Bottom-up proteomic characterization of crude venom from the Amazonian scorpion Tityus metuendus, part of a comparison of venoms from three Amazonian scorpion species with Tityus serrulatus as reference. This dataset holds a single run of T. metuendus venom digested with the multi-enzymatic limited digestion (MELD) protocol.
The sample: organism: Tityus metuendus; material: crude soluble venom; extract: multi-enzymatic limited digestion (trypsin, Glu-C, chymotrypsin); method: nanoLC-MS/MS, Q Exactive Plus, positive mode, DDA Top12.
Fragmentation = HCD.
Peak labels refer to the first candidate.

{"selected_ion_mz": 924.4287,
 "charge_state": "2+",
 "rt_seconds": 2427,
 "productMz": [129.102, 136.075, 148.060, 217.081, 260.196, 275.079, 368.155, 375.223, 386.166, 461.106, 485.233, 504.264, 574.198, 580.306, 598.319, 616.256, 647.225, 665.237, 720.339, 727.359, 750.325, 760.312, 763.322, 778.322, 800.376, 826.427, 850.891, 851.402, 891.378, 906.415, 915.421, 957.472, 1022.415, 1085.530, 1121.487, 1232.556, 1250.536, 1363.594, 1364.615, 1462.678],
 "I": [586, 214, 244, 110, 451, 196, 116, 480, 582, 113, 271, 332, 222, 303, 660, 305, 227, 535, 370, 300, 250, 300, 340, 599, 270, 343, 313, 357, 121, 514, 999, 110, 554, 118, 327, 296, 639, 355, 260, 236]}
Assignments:
mz,ion
148.060,y(1)
368.155,y(3)-H2O
386.166,y(3)
485.233,b(5)
580.306,b(6)-H2O
598.319,b(6)
616.256,y(5)
727.359,b(7)
763.322,y(6)
800.376,b(14)++
826.427,b(8)
850.891,b(15)++
891.378,y(7)
915.421,precursor-H2O++
957.472,b(9)
1022.415,y(8)
1085.530,b(10)
1121.487,y(9)
1250.536,y(10)
1363.594,y(11)
1462.678,b(13)
Leading candidate: (pyro)-QGTSKIEVMQFTEHTE, confident, 99%
Formula: C79H122N20O29S | Calculated monoisotopic mass: 1846.8407 Da | Mass error: +1.1 ppm | Residues whose order the peaks leave open: Q1-K5, T12-E13